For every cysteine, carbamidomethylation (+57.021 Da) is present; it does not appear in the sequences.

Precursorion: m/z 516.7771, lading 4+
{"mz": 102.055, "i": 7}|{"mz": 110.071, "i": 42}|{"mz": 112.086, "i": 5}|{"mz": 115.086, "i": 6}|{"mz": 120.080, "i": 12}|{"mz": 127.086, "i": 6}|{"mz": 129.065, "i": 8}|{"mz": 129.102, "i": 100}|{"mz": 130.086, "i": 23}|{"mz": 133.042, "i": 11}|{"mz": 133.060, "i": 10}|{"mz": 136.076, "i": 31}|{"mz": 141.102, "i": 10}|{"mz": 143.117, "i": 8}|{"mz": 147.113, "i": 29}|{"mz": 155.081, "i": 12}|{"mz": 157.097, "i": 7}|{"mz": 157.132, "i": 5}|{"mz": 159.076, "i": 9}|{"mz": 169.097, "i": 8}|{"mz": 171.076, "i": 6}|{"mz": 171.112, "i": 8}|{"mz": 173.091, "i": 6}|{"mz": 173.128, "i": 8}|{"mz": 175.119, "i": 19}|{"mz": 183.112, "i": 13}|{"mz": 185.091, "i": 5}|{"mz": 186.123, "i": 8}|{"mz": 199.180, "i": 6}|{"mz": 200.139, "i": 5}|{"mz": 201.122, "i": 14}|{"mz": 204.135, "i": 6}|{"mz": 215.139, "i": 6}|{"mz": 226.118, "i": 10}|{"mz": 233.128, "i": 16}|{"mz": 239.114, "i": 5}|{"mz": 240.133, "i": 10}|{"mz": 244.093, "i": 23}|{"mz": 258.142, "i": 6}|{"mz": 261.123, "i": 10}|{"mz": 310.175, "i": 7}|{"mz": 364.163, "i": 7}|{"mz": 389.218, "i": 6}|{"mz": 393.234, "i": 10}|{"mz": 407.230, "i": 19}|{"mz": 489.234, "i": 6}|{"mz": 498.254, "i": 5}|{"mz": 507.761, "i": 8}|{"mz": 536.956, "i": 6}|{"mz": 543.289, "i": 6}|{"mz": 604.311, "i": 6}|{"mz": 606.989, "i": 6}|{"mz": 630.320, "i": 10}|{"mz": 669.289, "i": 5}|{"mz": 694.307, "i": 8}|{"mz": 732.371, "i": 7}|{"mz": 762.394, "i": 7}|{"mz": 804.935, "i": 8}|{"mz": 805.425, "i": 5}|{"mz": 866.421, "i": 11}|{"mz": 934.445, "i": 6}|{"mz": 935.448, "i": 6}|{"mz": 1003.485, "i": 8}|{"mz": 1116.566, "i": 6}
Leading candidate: LDQVGAHKVIHSEDKPYK - 0.90
Modified residues: none
Elemental formula: C92H146N26O28
Monoisotopic mass: 2063.0800 Da
Bonds covered: 7 of 17
Peaks accounted for: {"102.055": "Imm-E", "110.071": "Imm-H", "129.102": "y1-18", "130.086": "y1-17", "136.076": "Imm-Y", "147.113": "y1", "201.122": "a2", "310.175": "y2", "389.218": "y3-18", "407.230": "y3", "536.956": "y14^3", "804.935": "y14^2", "866.421": "y7", "1003.485": "y8", "1116.566": "y9"}

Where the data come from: Experimental condition: run type: standard. Precursor fragmentation: HCD. Origin: chemical peptide synthesis.